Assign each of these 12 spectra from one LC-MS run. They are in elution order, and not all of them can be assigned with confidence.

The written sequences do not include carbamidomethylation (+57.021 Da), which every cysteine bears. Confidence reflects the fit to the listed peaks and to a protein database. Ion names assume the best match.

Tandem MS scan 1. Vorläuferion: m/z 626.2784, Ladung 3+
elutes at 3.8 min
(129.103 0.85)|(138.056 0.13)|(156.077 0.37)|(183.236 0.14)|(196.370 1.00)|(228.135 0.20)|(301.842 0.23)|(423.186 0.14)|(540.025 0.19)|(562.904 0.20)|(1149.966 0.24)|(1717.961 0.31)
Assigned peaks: none made
Likeliest peptide: unidentified

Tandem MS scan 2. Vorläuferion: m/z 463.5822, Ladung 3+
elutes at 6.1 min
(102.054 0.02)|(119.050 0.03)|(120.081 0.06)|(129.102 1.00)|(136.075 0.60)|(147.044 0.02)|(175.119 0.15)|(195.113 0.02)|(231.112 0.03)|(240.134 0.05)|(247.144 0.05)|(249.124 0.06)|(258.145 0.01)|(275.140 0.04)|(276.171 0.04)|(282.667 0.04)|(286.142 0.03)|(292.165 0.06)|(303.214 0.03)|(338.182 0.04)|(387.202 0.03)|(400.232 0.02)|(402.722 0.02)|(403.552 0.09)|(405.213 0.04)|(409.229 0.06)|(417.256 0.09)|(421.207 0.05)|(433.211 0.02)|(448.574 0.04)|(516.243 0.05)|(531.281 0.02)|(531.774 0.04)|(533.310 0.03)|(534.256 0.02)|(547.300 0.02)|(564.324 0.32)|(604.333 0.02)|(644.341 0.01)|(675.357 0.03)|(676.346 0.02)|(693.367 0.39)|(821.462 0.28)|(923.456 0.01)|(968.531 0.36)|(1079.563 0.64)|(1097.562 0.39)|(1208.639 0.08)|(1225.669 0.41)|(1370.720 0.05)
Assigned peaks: none made
Likeliest peptide: no confident match

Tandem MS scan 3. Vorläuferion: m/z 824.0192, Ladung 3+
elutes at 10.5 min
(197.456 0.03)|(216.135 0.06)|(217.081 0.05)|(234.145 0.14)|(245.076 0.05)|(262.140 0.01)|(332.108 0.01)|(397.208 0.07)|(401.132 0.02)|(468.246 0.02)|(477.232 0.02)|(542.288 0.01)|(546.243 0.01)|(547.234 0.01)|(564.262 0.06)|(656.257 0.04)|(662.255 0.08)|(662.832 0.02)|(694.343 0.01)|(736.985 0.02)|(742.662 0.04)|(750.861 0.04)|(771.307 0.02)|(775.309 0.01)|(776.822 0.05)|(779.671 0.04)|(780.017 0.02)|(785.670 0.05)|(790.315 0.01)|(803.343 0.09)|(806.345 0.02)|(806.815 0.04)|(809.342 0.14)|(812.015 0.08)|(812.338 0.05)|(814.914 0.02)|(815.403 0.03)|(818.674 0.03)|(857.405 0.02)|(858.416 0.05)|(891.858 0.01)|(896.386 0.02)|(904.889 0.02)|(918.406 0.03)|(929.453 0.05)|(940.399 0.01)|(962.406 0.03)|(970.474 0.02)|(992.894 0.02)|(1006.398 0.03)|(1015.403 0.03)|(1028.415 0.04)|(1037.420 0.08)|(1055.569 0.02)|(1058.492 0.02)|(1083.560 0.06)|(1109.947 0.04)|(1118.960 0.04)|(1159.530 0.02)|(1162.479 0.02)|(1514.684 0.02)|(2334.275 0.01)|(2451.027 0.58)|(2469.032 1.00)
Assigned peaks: none made
Likeliest peptide: no peptide assigned

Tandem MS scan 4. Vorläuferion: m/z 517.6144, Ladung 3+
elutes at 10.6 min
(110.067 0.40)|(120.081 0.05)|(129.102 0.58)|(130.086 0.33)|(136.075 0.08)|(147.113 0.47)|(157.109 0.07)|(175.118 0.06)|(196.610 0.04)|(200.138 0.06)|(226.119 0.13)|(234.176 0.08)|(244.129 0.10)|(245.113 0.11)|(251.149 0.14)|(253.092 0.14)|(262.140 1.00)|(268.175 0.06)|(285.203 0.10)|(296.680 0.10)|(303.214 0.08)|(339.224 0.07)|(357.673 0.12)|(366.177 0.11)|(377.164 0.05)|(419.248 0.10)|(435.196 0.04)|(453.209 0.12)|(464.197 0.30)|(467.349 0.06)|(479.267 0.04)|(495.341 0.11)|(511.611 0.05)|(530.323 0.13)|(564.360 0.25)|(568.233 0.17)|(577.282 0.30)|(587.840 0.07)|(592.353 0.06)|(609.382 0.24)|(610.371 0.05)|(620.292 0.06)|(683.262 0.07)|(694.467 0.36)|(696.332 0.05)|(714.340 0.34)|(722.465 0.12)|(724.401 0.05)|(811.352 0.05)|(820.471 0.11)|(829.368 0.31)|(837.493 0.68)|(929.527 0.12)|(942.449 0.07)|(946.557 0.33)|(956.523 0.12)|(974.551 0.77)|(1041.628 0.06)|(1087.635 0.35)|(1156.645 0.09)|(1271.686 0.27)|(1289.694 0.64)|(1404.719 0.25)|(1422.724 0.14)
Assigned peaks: none made
Likeliest peptide: no confident match

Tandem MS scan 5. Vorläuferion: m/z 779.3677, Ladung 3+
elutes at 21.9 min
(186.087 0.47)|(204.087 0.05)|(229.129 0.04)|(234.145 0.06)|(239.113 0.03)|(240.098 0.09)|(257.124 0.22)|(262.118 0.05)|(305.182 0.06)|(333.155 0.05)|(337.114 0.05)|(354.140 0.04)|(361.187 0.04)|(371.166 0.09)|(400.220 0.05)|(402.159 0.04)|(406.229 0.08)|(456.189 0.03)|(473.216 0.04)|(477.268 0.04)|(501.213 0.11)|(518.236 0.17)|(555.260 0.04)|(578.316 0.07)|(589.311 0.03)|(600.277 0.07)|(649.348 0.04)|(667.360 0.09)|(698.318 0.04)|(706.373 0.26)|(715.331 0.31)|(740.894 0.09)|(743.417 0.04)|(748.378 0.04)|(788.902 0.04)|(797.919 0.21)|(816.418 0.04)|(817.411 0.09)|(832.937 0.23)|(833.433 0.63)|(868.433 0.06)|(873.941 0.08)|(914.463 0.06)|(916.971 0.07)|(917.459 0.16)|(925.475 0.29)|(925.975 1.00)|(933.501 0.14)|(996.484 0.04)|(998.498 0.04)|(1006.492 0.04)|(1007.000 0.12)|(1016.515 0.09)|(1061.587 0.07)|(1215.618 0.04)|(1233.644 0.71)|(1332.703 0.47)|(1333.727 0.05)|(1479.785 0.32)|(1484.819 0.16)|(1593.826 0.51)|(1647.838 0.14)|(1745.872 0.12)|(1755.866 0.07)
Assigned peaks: none made
Likeliest peptide: unidentified

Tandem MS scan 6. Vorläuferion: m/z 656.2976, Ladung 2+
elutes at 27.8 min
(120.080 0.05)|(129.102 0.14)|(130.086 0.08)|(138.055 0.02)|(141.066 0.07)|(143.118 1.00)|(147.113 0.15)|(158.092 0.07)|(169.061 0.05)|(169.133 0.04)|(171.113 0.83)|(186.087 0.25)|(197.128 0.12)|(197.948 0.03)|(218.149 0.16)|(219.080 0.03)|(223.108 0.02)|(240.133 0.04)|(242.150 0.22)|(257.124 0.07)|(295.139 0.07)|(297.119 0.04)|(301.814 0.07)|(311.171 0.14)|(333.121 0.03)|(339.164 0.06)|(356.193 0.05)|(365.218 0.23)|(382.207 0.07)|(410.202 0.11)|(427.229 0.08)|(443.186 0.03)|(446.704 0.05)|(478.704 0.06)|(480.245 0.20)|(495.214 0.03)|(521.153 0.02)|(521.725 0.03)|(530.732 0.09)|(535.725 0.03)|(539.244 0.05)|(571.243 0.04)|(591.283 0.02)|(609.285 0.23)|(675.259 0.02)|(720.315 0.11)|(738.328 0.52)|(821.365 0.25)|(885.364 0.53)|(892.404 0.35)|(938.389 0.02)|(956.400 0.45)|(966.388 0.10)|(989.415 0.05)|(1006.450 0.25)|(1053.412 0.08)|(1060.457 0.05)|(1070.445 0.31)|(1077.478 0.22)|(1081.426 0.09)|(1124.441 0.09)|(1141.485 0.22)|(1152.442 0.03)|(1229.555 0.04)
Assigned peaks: none made
Likeliest peptide: no reliable match

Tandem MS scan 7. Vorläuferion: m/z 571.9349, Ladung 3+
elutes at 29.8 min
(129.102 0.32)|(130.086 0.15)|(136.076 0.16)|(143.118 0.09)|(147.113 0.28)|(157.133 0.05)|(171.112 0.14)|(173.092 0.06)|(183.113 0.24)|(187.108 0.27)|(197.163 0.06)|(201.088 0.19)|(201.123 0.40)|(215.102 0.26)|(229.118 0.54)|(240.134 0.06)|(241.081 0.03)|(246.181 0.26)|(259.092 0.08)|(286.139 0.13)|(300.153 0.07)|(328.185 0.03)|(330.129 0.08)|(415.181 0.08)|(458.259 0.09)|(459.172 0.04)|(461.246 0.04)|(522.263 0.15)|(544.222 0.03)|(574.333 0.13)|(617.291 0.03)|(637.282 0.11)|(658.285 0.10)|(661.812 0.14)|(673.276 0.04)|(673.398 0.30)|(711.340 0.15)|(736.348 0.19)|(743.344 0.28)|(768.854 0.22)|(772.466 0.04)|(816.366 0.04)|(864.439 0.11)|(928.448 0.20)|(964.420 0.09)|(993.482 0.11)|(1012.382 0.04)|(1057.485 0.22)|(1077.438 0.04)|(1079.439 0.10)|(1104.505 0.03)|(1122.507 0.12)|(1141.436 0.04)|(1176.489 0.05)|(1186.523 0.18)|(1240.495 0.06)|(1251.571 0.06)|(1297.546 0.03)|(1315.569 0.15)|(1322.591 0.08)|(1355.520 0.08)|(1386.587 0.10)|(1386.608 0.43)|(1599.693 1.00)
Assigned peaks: none made
Likeliest peptide: none found

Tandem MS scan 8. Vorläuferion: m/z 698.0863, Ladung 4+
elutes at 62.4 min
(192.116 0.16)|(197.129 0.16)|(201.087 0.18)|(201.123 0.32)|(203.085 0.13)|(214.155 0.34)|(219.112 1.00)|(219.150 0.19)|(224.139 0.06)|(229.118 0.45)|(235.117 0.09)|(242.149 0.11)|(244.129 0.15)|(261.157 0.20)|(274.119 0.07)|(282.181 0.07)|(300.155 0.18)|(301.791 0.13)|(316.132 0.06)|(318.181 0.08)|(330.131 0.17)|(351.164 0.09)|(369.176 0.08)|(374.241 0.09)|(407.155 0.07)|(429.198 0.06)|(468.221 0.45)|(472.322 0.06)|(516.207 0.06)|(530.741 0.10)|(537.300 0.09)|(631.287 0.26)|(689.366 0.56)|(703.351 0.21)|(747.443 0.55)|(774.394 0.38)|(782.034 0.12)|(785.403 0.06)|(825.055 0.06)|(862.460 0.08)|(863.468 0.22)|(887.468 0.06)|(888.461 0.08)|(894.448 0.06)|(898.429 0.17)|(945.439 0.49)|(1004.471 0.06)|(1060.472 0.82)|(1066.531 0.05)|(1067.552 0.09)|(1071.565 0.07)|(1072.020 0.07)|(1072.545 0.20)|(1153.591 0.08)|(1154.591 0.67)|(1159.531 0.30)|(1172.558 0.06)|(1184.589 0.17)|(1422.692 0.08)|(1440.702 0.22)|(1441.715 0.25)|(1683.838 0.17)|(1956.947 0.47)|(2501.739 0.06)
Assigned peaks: none made
Likeliest peptide: no reliable match

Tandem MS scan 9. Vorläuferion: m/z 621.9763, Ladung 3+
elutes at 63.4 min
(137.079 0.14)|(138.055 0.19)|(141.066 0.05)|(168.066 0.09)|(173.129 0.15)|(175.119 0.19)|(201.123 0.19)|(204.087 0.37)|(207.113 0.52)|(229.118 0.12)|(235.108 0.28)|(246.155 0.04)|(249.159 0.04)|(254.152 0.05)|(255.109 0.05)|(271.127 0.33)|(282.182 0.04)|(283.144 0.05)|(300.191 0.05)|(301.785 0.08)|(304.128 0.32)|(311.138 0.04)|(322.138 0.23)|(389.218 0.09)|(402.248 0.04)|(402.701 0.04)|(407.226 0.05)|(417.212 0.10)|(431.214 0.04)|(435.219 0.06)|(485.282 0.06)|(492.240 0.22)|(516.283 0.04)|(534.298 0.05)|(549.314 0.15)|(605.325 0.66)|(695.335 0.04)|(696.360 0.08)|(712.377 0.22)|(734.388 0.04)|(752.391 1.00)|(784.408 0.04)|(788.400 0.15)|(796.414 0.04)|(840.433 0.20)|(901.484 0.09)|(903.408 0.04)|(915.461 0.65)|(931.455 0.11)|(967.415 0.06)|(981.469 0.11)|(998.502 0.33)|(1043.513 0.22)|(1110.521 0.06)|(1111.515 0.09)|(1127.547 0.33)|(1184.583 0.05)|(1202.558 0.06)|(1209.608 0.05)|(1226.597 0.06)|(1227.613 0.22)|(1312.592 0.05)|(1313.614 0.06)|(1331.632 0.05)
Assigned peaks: none made
Likeliest peptide: no confident match

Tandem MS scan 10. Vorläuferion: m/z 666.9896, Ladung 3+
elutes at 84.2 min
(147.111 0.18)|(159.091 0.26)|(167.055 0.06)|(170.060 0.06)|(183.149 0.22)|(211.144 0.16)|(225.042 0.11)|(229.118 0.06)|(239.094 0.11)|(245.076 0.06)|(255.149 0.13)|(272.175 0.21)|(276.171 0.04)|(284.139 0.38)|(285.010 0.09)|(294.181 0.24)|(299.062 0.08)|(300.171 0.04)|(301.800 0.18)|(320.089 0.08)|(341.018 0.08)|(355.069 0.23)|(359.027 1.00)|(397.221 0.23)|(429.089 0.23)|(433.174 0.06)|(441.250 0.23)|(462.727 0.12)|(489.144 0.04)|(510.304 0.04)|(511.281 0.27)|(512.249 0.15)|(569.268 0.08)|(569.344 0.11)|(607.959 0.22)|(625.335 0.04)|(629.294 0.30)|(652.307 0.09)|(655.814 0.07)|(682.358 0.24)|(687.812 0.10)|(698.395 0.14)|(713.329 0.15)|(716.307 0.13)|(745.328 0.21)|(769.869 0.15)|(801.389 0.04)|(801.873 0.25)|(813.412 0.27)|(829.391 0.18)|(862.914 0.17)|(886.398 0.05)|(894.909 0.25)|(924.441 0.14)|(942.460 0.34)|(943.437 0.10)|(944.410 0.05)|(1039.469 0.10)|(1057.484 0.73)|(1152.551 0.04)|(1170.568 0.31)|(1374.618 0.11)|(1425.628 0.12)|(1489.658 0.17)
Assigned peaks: none made
Likeliest peptide: none found

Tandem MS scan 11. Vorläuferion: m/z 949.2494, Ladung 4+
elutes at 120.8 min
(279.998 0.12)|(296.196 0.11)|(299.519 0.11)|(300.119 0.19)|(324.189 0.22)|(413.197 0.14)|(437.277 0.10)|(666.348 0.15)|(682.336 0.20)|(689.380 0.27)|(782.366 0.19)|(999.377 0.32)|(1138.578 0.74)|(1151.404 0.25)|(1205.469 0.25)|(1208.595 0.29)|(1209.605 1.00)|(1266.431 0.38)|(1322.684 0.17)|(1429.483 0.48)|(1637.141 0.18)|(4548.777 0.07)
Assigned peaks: none made
Likeliest peptide: unknown

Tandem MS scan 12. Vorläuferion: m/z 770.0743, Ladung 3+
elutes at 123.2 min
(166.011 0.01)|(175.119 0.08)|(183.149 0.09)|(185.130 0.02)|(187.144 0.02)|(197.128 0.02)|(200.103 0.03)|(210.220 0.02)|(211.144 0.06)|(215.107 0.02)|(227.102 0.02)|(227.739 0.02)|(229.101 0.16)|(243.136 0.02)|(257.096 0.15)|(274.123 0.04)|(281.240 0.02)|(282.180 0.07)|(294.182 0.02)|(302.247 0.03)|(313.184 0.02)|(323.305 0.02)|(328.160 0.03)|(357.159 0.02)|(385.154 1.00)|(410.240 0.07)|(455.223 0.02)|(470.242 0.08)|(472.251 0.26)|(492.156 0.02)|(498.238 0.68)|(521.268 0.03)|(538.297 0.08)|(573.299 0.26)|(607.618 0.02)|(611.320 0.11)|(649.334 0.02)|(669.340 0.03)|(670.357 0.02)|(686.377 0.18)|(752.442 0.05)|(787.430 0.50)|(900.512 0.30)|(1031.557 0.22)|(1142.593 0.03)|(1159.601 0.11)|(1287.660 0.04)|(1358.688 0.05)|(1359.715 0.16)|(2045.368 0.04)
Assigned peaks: none made
Likeliest peptide: unknown

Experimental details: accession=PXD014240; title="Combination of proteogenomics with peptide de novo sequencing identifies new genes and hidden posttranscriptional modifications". Sample source (organism): Sordaria macrospora. Sample details: strain: R19027 (wild type); genotype: wild type; genome: PRJNA391581; material: mycelium; time: 7 days; medium: BMM liquid medium; method: trypsin digestion, pH 8. Proteins were cut into peptides with trypsin.